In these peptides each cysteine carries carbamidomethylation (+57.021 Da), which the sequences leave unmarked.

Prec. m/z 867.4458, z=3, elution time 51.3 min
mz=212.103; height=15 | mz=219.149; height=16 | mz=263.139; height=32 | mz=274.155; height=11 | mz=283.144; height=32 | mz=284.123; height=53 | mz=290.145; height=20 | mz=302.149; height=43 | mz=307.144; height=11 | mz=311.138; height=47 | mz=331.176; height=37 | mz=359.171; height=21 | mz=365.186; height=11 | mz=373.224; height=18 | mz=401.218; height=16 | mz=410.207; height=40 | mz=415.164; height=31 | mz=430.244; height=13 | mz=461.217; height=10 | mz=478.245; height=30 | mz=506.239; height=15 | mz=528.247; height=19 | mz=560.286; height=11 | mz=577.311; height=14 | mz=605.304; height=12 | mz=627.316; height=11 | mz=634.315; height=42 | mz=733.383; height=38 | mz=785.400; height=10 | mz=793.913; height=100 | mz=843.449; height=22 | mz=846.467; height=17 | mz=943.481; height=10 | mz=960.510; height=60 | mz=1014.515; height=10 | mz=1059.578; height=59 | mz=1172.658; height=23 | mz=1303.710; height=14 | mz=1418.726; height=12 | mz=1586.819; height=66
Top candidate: FGPGFVYFVPADMIVNLVSKEDR
How sure: 99%
Mods: none
Elemental formula: C122H182N28O33S
Mass error: +0.4 ppm
Matched intensity: 92%
Protein match: Probable mannose-6-phosphate isomerase (PMIH, Q9GP38)
Position in protein: 397-419
Taxon: Echinococcus multilocularis
Observed mass: 2599.316 Da
Residues the ladder does not order: F1-P3, Y7-F8, P10-A11, S19-E21, D22-R23
Ion assignments: 793.913: y14++ | 1586.819: y14 | 960.510: y8 | 1059.578: y9 | 284.123: internal-PAD | 311.138: internal-YF | 302.149: b3 | 634.315: y5 | 410.207: internal-FVY | 733.383: y6 | 331.176: a4 | 283.144: internal-YF-CO | 263.139: internal-VY | 415.164: internal-PADM | 478.245: a5 | 1172.658: y10 | 843.449: y15++ | 359.171: b4 | 290.145: y2 | 528.247: internal-PADMI | 846.467: y7 | 401.218: internal-PGFV | 506.239: b5 | 212.103: internal-GPG | 577.311: a6 | 1303.710: y11 | 605.304: b6 | 1418.726: y12 | 274.155: a3 | 627.316: internal-PADMIV | 943.481: y8-NH3 | 785.400: y14-NH3++ | 1014.515: b9

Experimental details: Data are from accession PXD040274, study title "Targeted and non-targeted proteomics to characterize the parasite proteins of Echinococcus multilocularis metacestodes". Organism: Echinococcus multilocularis. Experimental condition: material: metacestode vesicle tissue; method: nanoLC C18, Q Exactive, data-dependent label-free. Proteins were cut into peptides with trypsin. Tandem mass spectra were obtained by HCD.